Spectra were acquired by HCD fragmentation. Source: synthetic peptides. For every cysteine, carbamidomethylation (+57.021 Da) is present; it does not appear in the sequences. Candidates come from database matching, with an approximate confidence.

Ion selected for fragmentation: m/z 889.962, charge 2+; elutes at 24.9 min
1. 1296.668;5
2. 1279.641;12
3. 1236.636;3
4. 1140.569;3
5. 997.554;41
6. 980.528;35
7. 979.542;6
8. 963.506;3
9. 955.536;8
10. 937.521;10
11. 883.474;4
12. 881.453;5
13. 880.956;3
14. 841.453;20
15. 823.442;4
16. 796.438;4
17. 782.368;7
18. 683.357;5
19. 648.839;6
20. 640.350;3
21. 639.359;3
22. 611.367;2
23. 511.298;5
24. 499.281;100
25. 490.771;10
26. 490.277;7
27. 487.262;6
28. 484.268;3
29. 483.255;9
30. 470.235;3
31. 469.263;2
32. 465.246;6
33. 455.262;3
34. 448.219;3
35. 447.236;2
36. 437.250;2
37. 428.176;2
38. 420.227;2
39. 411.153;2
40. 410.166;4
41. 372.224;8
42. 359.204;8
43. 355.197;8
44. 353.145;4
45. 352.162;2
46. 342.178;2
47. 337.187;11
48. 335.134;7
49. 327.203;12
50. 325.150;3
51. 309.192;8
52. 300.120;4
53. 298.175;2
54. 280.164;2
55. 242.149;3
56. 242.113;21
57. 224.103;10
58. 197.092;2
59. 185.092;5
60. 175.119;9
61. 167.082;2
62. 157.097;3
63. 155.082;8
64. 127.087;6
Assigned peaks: 175.119 [y(1) +R], 359.204 [y(3) +PS], 487.262 [y(4) +Q], 997.554 [y(9)], 499.281 [y(9)²⁺], 1296.668 [y(12) +PSD], 648.839 [y(12)²⁺], 155.082 [b(2) +GP], 242.113 [b(3) +S], 355.197 [b(4) +L], 483.255 [b(5) +Q], 782.368 [b(8) +PSD], 342.178 [y(3)-NH3], 470.235 [y(4)-NH3], 683.357 [y(6)-NH3], 796.438 [y(7)-NH3], 883.474 [y(8)-NH3], 979.542 [y(9)-H2O], 980.528 [y(9)-NH3], 490.277 [y(9)-H2O²⁺], 490.771 [y(9)-NH3²⁺], 1279.641 [y(12)-NH3], 224.103 [b(3)-H2O], 337.187 [b(4)-H2O], 465.246 [b(5)-H2O], 127.087 [a(2)], 327.203 [a(4)], 455.262 [a(5)], 880.956 [p-H2O²⁺], 881.453 [p-NH3²⁺], 157.097 [internal-PS-CO], 167.082 [internal-PS-H2O], 185.092 [internal-PS], 242.149 [internal-LQ], 280.164 [internal-PSL-H2O], 298.175 [internal-PSL], 300.120 [internal-PSD], 428.176 [internal-QPSD], 511.298 [internal-PSLGR], 639.359 [internal-PSLGRQ]
Suggested sequence: GPSLQPSDPSLGRQPSR (confident)
Mods: none | Calculated mass: 1777.9071 Da | Share of listed intensity explained: 78% | Bond coverage: 8 of 16 | Precursor neutral mass: 1777.909 Da | Order not shown by the fragments: G1-P2, P6-D8, P9-R13, P15-S16